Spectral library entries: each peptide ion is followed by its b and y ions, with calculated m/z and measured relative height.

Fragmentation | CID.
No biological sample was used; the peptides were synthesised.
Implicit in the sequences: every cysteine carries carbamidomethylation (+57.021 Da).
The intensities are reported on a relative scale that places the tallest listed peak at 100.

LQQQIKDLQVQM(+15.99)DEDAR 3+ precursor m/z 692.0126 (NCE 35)
1463.679 (1) <y12>
1335.584 (1) <y11>
1322.743 (1) <b11>
1220.558 (1) <y10>
1194.684 (10) <b10>
1107.474 (3) <y9>
1095.616 (13) <b9>
979.415 (23) <y8>
967.557 (11) <b8>
950.459 (6) <b16^2+>
916.944 (100) <y15^2+>
880.346 (42) <y7>
854.473 (12) <b7>
852.915 (21) <y14^2+>
792.906 (6) <b13^2+>
788.885 (18) <y13^2+>
752.288 (32) <y6>
739.446 (3) <b6>
735.393 (12) <b12^2+>
732.343 (25) <y12^2+>
668.296 (4) <y11^2+>
661.875 (16) <b11^2+>
611.351 (26) <b5>
610.782 (3) <y10^2+>
605.253 (21) <y5>
597.846 (13) <b10^2+>
554.240 (4) <y9^2+>
548.311 (20) <b9^2+>
498.267 (6) <b4>
490.226 (24) <y4>
490.211 (24) <y8^2+>
484.282 (4) <b8^2+>
440.677 (11) <y7^2+>
427.740 (1) <b7^2+>
376.648 (2) <y6^2+>
370.227 (5) <b6^2+>
370.208 (5) <b3>
361.183 (4) <y3>
303.130 (1) <y5^2+>
246.156 (13) <y2>
242.150 (10) <b2>

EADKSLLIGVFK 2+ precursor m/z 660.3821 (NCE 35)
1190.714 (1) <y11>
1173.651 (9) <b11>
1119.677 (6) <y10>
1026.583 (25) <b10>
1004.650 (11) <y9>
927.515 (6) <b9>
876.555 (100) <y8>
870.493 (16) <b8>
789.523 (37) <y7>
757.409 (8) <b7>
676.439 (28) <y6>
644.325 (6) <b6>
595.861 (28) <y11^2+>
587.329 (2) <b11^2+>
563.355 (32) <y5>
560.342 (29) <y10^2+>
531.241 (7) <b5>
502.829 (33) <y9^2+>
464.261 (1) <b9^2+>
450.271 (60) <y4>
444.209 (6) <b4>
395.265 (1) <y7^2+>
393.250 (5) <y3>
379.208 (1) <b7^2+>
322.666 (1) <b6^2+>
316.114 (2) <b3>
294.181 (33) <y2>
201.087 (1) <b2>

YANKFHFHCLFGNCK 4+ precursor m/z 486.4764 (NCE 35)
1318.615 (1) <b10>
1045.500 (1) <b8>
1035.450 (1) <y8>
908.441 (1) <b7>
898.893 (1) <b14^2+>
898.391 (1) <y7>
818.878 (1) <b13^2+>
797.874 (1) <y12^2+>
761.856 (1) <b12^2+>
761.373 (1) <b6>
738.360 (3) <y6>
733.826 (3) <y11^2+>
733.345 (3) <b11^2+>
660.292 (58) <y10^2+>
659.811 (58) <b10^2+>
625.276 (53) <y5>
624.314 (2) <b5>
603.269 (50) <b9^2+>
599.598 (7) <b14^3+>
591.763 (5) <y9^2+>
570.266 (42) <y13^3+>
532.252 (1) <y12^3+>
523.254 (21) <b8^2+>
518.229 (1) <y8^2+>
508.240 (3) <b12^3+>
489.233 (1) <b11^3+>
478.208 (51) <y4>
477.246 (100) <b4>
454.724 (3) <b7^2+>
449.699 (8) <y7^2+>
440.531 (31) <y10^3+>
440.210 (31) <b10^3+>
421.186 (5) <y3>
402.515 (24) <b9^3+>
394.844 (1) <y9^3+>
381.190 (1) <b6^2+>
369.684 (2) <y6^2+>
349.172 (1) <b8^3+>
349.151 (1) <b3>
313.142 (5) <y5^2+>
312.661 (1) <b5^2+>
307.143 (2) <y2>
303.485 (1) <b7^3+>
254.462 (1) <b6^3+>
239.608 (1) <y4^2+>
239.126 (1) <b4^2+>
235.108 (3) <b2>
211.097 (1) <y3^2+>
147.113 (1) <y1>

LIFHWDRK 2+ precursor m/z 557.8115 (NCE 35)
1001.532 (1) <y7>
968.510 (5) <b7>
888.448 (31) <y6>
812.409 (32) <b6>
741.379 (29) <y5>
697.382 (4) <b5>
604.320 (39) <y4>
511.303 (12) <b4>
501.269 (15) <y7^2+>
484.759 (13) <b7^2+>
444.727 (100) <y6^2+>
418.241 (10) <y3>
374.244 (2) <b3>
371.193 (20) <y5^2+>
349.195 (1) <b5^2+>
303.214 (25) <y2>
302.664 (1) <y4^2+>
256.155 (1) <b4^2+>
227.175 (10) <b2>

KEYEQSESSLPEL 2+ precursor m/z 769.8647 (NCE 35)
1407.627 (1) <b12>
1281.584 (1) <y11>
1278.585 (1) <b11>
1181.532 (100) <b10>
1118.521 (1) <y10>
1068.448 (5) <b9>
989.479 (2) <y9>
981.416 (3) <b8>
894.384 (7) <b7>
861.420 (4) <y8>
704.317 (11) <b12^2+>
678.309 (4) <b5>
645.345 (4) <y6>
639.796 (3) <b11^2+>
591.270 (1) <b10^2+>
558.313 (1) <y5>
550.251 (2) <b4>
534.728 (1) <b9^2+>
491.212 (1) <b8^2+>
471.281 (4) <y4>
421.208 (1) <b3>
358.197 (51) <y3>
261.145 (1) <y2>
258.145 (1) <b2>

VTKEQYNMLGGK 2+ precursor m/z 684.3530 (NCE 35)
1268.630 (1) <y11>
1221.593 (3) <b11>
1167.583 (10) <y10>
1164.572 (4) <b10>
1107.550 (11) <b9>
1039.488 (54) <y9>
994.466 (4) <b8>
910.445 (33) <y8>
863.426 (3) <b7>
782.387 (27) <y7>
749.383 (5) <b6>
634.819 (48) <y11^2+>
619.323 (14) <y6>
611.300 (1) <b11^2+>
586.320 (6) <b5>
584.295 (100) <y10^2+>
582.790 (1) <b10^2+>
554.279 (1) <b9^2+>
520.247 (1) <y9^2+>
505.280 (7) <y5>
458.261 (13) <b4>
375.195 (1) <b6^2+>
374.240 (7) <y4>
329.218 (3) <b3>
310.165 (1) <y6^2+>
261.156 (10) <y3>
204.134 (1) <y2>
201.123 (1) <b2>

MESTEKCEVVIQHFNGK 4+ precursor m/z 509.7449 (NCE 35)
1330.657 (1) <y11>
1306.602 (1) <b11>
1193.518 (1) <b10>
1094.449 (1) <b9>
1041.584 (1) <y9>
995.381 (1) <b8>
945.430 (1) <b16^2+>
942.516 (1) <y8>
916.919 (1) <b15^2+>
888.441 (1) <y15^2+>
866.338 (1) <b7>
859.897 (1) <b14^2+>
843.447 (1) <y7>
794.401 (1) <y13^2+>
786.363 (1) <b13^2+>
730.363 (2) <y6>
729.880 (1) <y12^2+>
706.308 (1) <b6>
665.832 (3) <y11^2+>
653.805 (2) <b11^2+>
635.644 (51) <y16^3+>
602.305 (3) <y5>
597.263 (1) <b10^2+>
592.630 (100) <y15^3+>
585.817 (2) <y10^2+>
578.213 (1) <b5>
573.601 (1) <b14^3+>
563.619 (6) <y14^3+>
547.728 (1) <b9^2+>
529.936 (1) <y13^3+>
521.296 (3) <y9^2+>
498.194 (9) <b8^2+>
486.922 (2) <y12^3+>
471.761 (4) <y8^2+>
465.246 (3) <y4>
449.170 (1) <b4>
444.224 (4) <y11^3+>
433.673 (1) <b7^2+>
422.227 (2) <y7^2+>
365.685 (1) <y6^2+>
353.657 (1) <b6^2+>
348.122 (1) <b3>
347.866 (1) <y9^3+>
318.177 (1) <y3>
301.656 (1) <y5^2+>
261.090 (7) <b2>
244.126 (1) <y6^3+>
233.126 (4) <y4^2+>
204.134 (1) <y2>
201.440 (1) <y5^3+>
147.113 (1) <y1>